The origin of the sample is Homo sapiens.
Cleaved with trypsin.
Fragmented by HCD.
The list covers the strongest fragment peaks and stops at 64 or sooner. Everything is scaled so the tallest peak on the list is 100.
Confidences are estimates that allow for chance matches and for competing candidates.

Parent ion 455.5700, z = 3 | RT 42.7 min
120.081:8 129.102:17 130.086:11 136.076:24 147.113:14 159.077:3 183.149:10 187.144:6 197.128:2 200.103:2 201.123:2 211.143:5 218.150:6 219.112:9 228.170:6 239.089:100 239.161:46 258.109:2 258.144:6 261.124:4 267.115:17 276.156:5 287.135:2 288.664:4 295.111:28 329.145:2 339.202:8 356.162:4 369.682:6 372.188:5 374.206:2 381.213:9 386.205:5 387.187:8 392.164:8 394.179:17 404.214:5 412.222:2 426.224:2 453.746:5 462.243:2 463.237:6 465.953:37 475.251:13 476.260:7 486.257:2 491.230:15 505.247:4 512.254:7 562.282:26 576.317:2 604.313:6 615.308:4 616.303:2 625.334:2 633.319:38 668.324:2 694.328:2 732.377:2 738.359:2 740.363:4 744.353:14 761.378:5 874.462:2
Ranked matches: {"YMVPLQASAQEK": "highly likely"}
Mods: none
Calculated mass: 1363.6806 Da
Precursor mass error: +5.5 ppm
Explained intensity: 53%
Organism: Homo sapiens
Order taken from the database: Y1-M2
Assigned peaks:
ion	m/z
y1-H2O+	129.102
y1-NH3+	130.086
Y immonium	136.076
y1+	147.113
int(AS)	159.077
int(PL-CO)	183.149
int(VP)	197.128
int(QA)	200.103
int(PL)	211.143
int(QE)	258.109
y2-H2O+	258.144
a2+	267.115
y2+	276.156
int(QAS)	287.135
b2+	295.111
int(AQE)	329.145
int(PLQ)	339.202
y7-H2O++	372.188
y3-H2O+	386.205
y3-NH3+	387.187
b3+	394.179
y3+	404.214
a4+	463.237
y4+	475.251
y9++	486.257
b4+	491.230
y5+	562.282
a5+	576.317
b5+	604.313
y6-H2O+	615.308
y6+	633.319
b6+	732.377
y7-NH3+	744.353
y7+	761.378
y8+	874.462